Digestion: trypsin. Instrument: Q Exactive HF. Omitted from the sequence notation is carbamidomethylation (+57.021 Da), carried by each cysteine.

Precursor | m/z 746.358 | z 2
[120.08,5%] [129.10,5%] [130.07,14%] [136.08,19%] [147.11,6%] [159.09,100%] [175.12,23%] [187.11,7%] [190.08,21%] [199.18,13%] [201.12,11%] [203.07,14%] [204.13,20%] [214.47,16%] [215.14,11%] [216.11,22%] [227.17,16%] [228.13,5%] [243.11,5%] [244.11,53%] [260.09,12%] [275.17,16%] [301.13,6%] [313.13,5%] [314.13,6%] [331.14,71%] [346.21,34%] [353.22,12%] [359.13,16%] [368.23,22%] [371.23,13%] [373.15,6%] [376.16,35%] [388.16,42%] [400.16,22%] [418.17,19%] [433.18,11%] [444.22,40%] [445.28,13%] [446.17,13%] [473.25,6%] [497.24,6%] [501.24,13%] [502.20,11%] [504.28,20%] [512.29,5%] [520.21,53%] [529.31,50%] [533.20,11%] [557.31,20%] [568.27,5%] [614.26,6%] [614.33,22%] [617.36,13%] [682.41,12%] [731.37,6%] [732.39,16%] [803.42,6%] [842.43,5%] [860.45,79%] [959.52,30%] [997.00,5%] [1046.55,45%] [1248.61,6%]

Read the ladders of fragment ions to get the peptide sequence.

Since the precursor at m/z 746.358 has charge 2+, its neutral mass is 1490.701 Da.

y ladder, read from the C-terminal end, beginning with water plus a proton (19.018):
y1 147.11: +128.09 = K
y2 204.13: +57.02 = G
y3 275.17: +71.04 = A
y4 346.21: +71.04 = A
y5 445.28: +99.07 = V
y7 617.36: +172.08 = a gap, perhaps A + T
y8 732.39: +115.03 = D
y9 803.42: +71.03 = A
y10 860.45: +57.03 = G
y11 959.52: +99.07 = V
y12 1046.55: +87.03 = S
Last y -> MH+ (whole peptide): 445.16 = residues left unassigned

The b ions, taken from the N-terminus, build up from a proton (1.007):
b2 203.07: +202.06 = a gap, perhaps A + M, or D + S
b3 260.09: +57.02 = G
b4 446.17: +186.08 = W
b5 533.20: +87.03 = S

From these steps alone: <202.06>GWSVGAD<172.08>VAAGK.

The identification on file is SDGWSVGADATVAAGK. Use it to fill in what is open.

The gap of 202.06 is SD, calculated 202.059.
The gap of 172.08 is AT, calculated 172.085.
Whole peptide: calculated 1490.700 Da, measured 1490.701.

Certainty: 99%
Fragment ions: 147.11 y1 | 204.13 y2 | 275.17 y3 | 346.21 y4 | 445.28 y5 | 617.36 y7 | 732.39 y8 | 803.42 y9 | 860.45 y10 | 959.52 y11 | 1046.55 y12 | 203.07 b2 | 260.09 b3 | 446.17 b4 | 533.20 b5 | 129.10 y1-H2O | 187.11 y2-NH3 | 842.43 y10-H2O | 614.26 b6-H2O | 418.17 a4 | 228.13 VGA internal | 313.13 GWS-H2O internal | 331.14 GWS internal | 359.13 DGW internal | 159.09 imm(W)